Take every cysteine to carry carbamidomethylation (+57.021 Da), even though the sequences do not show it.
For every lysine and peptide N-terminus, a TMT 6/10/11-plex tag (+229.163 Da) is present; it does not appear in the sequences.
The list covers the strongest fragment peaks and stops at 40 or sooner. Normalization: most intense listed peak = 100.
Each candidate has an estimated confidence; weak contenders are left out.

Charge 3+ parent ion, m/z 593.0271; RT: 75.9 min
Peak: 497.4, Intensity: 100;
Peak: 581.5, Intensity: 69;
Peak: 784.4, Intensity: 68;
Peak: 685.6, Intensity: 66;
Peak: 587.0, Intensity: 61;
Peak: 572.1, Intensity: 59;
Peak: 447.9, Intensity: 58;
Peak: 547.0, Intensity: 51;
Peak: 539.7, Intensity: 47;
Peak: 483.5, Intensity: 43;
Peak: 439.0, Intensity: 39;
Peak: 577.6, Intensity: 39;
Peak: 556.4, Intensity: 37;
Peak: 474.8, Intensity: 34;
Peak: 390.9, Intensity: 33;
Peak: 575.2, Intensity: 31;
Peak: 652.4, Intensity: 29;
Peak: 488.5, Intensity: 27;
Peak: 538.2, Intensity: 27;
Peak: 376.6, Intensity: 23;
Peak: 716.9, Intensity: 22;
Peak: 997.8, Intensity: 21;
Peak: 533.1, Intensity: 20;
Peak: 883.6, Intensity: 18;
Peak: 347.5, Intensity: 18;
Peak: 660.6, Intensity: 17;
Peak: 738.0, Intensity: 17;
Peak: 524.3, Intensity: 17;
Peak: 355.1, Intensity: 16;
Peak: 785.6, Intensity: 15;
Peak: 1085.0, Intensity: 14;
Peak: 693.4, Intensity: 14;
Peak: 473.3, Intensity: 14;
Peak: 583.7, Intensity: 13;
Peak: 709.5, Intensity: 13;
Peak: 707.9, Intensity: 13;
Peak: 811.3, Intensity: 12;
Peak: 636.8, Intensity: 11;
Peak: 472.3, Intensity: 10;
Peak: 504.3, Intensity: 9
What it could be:
* VVQHSNVVINLIGR (high)
Modifications: only the fixed ones | Calculated monoisotopic mass: 1776.0573 Da | Explained intensity: 55% | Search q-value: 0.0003 | Neutral mass: 1776.059 Da
Assignments: 497.4 b7++; 784.4 y7; 685.6 y6; 587.0 precursor-H2O+++; 572.1 y5; 447.9 b6++; 547.0 b8++; 556.4 b3; 390.9 b5++; 488.5 b7-H2O++; 716.9 b11++; 997.8 y9; 883.6 y8; 347.5 b4++; 660.6 b10++; 693.4 b4; 707.9 b11-H2O++

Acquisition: Sample organism: Homo sapiens. Cell lysates digested, acetyl-lysine peptides enriched with an antibody, TMT-10plex labelled with a pooled bridge channel, analysed by LC-MS/MS on an Orbitrap Fusion. Conditions of this sample: material: cells; health: high grade serous ovarian cancer; extract: acetyl-lysine peptide enrichment (acetylome); multiplexed conditions: cell line pairs (platinum-sensitive and resistant), carboplatin 8 h, 24 h or vehicle, plus bridge channel. The digestion used trypsin. Fragmentation by CID; spectra measured on Orbitrap Fusion. The fragment scans are low resolution (about ±0.5 m/z).